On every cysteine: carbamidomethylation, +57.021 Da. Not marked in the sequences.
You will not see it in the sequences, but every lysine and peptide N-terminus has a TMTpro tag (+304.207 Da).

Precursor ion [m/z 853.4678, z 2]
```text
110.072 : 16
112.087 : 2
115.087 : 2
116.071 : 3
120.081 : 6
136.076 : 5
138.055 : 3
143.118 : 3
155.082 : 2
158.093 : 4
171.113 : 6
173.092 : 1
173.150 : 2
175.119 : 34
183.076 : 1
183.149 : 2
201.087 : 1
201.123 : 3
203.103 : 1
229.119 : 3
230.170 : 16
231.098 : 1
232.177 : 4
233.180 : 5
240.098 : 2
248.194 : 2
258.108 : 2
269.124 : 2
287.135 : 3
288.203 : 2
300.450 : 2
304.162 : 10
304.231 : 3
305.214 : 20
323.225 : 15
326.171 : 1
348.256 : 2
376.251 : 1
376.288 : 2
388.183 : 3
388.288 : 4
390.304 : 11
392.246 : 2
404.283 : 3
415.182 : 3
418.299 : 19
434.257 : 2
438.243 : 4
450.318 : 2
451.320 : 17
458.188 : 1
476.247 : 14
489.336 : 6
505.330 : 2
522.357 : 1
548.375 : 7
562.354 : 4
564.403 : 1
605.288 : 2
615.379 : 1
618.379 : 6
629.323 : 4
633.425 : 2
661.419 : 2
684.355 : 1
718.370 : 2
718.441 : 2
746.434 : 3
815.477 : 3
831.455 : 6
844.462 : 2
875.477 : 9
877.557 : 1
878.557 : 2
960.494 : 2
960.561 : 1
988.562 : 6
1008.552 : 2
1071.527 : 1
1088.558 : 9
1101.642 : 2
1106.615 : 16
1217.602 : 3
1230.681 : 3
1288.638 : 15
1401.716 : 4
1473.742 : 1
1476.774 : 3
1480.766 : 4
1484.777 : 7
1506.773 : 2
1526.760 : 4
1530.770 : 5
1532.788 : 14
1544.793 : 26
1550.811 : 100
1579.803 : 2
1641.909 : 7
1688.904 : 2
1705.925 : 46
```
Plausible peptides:
- LAEQELLEATER: 0.99
Elemental formula: C67[13C]7H125N17[15N]2O26; Calculated monoisotopic mass: 1704.9219 Da; Mass error: -0.5 ppm; Intensity explained: 38%; Cleavages seen: 10 of 11
Matched peaks: 1705.925 = prec+, 175.119 = y1+, 305.214 = whole tag, 418.299 = b1+, 1288.638 = y11+, 476.247 = y4+, 390.304 = a1+, 304.162 = y2+, 1088.558 = y9+, 875.477 = b5+, 831.455 = y7+, 988.562 = b6+, 618.379 = b3+, 489.336 = b2+, 158.093 = y1-NH3+, 1217.602 = y10+, 287.135 = y2-NH3+, 746.434 = b4+, 1230.681 = b8+, 388.183 = y3-NH3+, 112.087 = imm. R-NH3, 605.288 = y5+, 718.370 = y6+, 1101.642 = b7+, 844.462 = prec-H2O++, 960.494 = y8+, 718.441 = a4+, 1071.527 = y9-NH3+, 458.188 = int. AEQE

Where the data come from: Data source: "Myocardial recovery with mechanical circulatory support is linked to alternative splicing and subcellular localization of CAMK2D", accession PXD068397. Taxon: Homo sapiens. The proteins were cleaved with trypsin. For these measurements the instrument was Q Exactive HF-X. Multiply charged fragments may be listed at their singly charged m/z, since the data were charge-deconvoluted.